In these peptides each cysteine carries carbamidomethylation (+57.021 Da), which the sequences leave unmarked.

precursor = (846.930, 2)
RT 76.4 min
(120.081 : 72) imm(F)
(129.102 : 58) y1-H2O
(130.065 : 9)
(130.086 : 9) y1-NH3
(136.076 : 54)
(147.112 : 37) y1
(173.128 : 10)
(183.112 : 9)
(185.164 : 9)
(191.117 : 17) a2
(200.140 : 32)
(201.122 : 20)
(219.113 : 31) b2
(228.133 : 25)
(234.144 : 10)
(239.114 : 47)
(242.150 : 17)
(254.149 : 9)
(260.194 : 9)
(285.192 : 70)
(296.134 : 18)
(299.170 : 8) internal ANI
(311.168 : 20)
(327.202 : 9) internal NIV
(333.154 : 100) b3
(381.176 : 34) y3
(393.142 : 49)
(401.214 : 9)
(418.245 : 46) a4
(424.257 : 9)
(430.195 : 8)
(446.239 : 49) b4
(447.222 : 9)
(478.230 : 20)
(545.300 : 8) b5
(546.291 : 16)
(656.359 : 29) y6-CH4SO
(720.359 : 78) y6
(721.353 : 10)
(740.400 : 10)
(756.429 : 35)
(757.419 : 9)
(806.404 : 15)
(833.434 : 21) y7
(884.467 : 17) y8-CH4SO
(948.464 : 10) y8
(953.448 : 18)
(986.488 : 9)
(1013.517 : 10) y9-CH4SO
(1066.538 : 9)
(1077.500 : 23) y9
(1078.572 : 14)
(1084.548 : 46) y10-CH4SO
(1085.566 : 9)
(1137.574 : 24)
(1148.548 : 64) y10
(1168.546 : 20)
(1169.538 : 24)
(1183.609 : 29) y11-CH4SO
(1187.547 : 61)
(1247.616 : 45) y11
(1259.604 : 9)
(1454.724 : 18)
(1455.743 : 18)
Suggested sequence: FANIVAEDLPEISM(+15.99)K 99%
PTMs: oxidation on M14 | Formula: C75H121N17O25S | Intensity explained: 52% | Backbone bonds with an ion: 10 of 14 | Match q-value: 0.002 | Measured neutral mass: 1691.845 Da | Order not shown by the fragments: F1-A2, P10-I12, S13-M14
Another precursor seems to contribute: THGFLALFSGDTGEIK (2+), giving b2 239.114, y2 260.194, b3 296.134, y9 953.448, y10 1066.538, y11 1137.574

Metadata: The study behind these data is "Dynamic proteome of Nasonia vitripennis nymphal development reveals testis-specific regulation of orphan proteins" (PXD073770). Taxonomy: Nasonia vitripennis. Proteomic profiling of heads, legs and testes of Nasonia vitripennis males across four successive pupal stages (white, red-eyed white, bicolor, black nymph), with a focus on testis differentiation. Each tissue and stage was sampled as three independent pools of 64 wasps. The enzyme used for digestion was trypsin. Instrument | Q Exactive HF.